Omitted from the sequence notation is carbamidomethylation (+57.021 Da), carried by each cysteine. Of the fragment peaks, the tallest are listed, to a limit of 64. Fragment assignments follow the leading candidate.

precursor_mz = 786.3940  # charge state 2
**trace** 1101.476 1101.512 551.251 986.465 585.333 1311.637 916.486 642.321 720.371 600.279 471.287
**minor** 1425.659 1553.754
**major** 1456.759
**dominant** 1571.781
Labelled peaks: [(471.287, "y4"), (585.333, "y5"), (916.486, "y8"), (1456.759, "y13"), (1101.512, "b10"), (551.251, "b10++"), (1311.637, "b12"), (1425.659, "b13"), (720.371, "y13-NH3++"), (1571.781, "precursor")]
Match: DPETGRPAYNPLNK
Confidence: high
Molecular formula: C68H106N20O23
Precursor mass error: -0.3 ppm
Share of listed intensity explained: 92%
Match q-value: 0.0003
Species: Caulobacter vibrioides
Observed mass: 1570.773 Da
Order not shown by the fragments: P2-R6, P7-Y9, P11-L12

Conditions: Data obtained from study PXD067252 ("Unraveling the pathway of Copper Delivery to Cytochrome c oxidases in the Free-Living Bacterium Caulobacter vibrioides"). Sample from Caulobacter vibrioides NA1000. Recorded for this sample: strain: NA1000; material: whole cells. Enzyme: trypsin. Mass spectrometer used: timsTOF Pro.